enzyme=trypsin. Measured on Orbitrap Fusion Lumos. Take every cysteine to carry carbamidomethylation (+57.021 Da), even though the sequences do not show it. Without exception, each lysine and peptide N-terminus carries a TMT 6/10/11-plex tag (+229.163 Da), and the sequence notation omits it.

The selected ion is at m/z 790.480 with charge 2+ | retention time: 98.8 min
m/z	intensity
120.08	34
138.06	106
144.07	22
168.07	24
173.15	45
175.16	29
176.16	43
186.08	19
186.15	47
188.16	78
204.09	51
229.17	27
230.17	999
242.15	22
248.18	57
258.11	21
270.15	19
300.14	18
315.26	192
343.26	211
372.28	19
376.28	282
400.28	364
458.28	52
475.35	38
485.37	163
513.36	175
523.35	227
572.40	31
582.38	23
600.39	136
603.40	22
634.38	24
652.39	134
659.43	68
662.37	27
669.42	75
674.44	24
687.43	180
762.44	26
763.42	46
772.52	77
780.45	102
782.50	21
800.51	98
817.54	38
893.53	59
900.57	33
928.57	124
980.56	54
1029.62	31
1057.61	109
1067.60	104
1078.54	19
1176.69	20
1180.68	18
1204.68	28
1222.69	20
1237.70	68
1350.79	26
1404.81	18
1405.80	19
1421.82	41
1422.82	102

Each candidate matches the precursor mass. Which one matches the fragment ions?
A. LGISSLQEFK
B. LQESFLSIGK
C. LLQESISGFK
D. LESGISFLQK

LGISSLQEFK, listed as A.

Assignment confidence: 99%
Peak assignments: [(120.08, "imm. F"), (230.17, "intact tag"), (242.15, "int. LQ"), (258.11, "int. QE"), (315.26, "a1"), (343.26, "b1"), (372.28, "a2"), (376.28, "y1"), (400.28, "b2"), (485.37, "a3"), (513.36, "b3"), (523.35, "y2"), (572.40, "a4"), (582.38, "b4-H2O"), (600.39, "b4"), (634.38, "y3-H2O"), (652.39, "y3"), (659.43, "a5"), (669.42, "b5-H2O"), (687.43, "b5"), (762.44, "y4-H2O"), (763.42, "y4-NH3"), (772.52, "a6"), (780.45, "y4"), (782.50, "b6-H2O"), (800.51, "b6"), (893.53, "y5"), (900.57, "a7"), (928.57, "b7"), (980.56, "y6"), (1029.62, "a8"), (1057.61, "b8"), (1067.60, "y7"), (1176.69, "a9"), (1180.68, "y8"), (1204.68, "b9"), (1237.70, "y9")]